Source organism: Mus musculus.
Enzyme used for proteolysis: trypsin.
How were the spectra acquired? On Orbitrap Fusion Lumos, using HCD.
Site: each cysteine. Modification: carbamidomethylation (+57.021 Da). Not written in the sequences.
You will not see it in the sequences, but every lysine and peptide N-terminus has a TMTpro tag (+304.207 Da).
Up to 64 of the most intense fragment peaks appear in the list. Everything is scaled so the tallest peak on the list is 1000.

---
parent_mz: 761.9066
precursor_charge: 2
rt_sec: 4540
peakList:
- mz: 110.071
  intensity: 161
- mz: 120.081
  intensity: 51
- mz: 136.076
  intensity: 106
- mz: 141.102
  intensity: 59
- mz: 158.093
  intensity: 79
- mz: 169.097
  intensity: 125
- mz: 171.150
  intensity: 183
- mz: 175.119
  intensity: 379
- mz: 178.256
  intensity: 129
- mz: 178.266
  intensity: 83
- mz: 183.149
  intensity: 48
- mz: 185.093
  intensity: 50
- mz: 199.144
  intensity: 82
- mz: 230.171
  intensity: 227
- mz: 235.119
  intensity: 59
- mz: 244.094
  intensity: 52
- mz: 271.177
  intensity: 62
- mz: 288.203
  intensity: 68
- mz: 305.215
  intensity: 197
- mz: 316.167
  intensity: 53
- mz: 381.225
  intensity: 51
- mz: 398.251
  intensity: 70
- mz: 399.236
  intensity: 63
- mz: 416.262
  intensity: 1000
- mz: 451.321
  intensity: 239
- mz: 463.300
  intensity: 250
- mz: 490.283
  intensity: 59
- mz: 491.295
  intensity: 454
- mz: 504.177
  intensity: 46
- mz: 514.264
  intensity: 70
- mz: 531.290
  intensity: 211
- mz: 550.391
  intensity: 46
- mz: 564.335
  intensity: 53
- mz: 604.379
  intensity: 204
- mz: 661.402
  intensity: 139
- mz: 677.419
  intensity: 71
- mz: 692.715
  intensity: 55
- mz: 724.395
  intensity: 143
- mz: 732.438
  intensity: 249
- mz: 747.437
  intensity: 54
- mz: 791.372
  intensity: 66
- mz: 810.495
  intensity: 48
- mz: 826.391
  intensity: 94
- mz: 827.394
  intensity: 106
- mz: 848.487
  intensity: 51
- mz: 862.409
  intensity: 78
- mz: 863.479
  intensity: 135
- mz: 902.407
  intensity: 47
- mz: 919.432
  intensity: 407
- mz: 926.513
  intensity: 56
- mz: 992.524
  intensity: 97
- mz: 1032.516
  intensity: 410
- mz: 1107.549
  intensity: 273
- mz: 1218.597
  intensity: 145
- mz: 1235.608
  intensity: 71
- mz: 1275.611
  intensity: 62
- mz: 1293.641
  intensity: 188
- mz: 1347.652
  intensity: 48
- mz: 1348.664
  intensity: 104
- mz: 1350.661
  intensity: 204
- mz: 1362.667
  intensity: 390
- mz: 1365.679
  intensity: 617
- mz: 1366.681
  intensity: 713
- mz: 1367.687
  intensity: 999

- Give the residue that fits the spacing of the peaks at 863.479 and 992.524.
  Difference 129.045, in line with glutamate (E) (residue mass 129.043).

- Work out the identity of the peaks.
  m/z 175.119: y1 +R
m/z 288.203: y2 +L
m/z 416.262: y3 +Q
m/z 531.290: y4 +D
m/z 791.372: y6 +ME
m/z 862.409: y7 +A
m/z 919.432: y8 +G
m/z 1032.516: y9 +I
m/z 491.295: b1 +W
m/z 604.379: b2 +I
m/z 661.402: b3 +G
m/z 732.438: b4 +A
m/z 863.479: b5 +M
m/z 992.524: b6 +E
m/z 1107.549: b7 +D
m/z 1235.608: b8 +Q
m/z 158.093: y1-NH3
m/z 271.177: y2-NH3
m/z 398.251: y3-H2O
m/z 399.236: y3-NH3
m/z 514.264: y4-NH3
m/z 902.407: y8-NH3
m/z 463.300: a1
m/z 244.094: internal-DQ
m/z 504.177: internal-MEDQ
m/z 305.215: intact tag

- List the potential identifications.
  WIGAMEDQLR - 99%

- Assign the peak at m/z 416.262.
  The ion observed at m/z 416.262 is y3. It represents the last 3 residues (QLR), charge 1+.

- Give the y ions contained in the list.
  y1, y2, y3, y4, y6, y7, y8 and y9.

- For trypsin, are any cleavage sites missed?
  No.

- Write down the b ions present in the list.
  b1, b2, b3, b4, b5, b6, b7 and b8.